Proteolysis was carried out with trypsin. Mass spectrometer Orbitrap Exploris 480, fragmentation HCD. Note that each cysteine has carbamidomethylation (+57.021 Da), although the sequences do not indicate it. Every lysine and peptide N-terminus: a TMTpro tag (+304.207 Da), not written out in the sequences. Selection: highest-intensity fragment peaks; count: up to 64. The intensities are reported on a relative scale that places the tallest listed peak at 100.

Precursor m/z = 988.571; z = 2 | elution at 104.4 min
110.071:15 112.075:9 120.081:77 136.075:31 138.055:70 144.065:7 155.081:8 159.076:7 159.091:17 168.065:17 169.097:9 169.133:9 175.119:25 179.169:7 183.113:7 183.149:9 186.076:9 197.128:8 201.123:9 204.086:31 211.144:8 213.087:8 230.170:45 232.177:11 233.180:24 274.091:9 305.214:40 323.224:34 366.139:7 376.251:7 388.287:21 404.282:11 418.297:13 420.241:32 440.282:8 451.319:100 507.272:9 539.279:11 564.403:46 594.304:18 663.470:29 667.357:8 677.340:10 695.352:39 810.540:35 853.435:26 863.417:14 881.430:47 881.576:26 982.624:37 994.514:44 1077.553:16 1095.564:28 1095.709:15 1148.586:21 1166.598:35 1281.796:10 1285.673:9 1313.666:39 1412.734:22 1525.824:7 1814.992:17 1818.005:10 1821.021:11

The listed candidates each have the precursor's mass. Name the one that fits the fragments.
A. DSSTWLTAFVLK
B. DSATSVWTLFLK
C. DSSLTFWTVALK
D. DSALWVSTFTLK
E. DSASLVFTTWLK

DSSTWLTAFVLK, option A. Counting the matched b and y ions gives 19 for A, 6 for B, 7 for C, 6 for D and 6 for E.

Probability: 99%
Ion assignments: 451.319 y1, 564.403 y2, 663.470 y3, 810.540 y4, 881.576 y5, 982.624 y6, 1095.709 y7, 1281.796 y8, 420.241 b1, 507.272 b2, 594.304 b3, 695.352 b4, 881.430 b5, 994.514 b6, 1095.564 b7, 1166.598 b8, 1313.666 b9, 1412.734 b10, 1525.824 b11, 677.340 b4-H2O, 863.417 b5-H2O, 1077.553 b7-H2O, 1148.586 b8-H2O, 667.357 a4, 853.435 a5, 1285.673 a9, 120.081 Imm-F, 159.091 Imm-W, 305.214 intact tag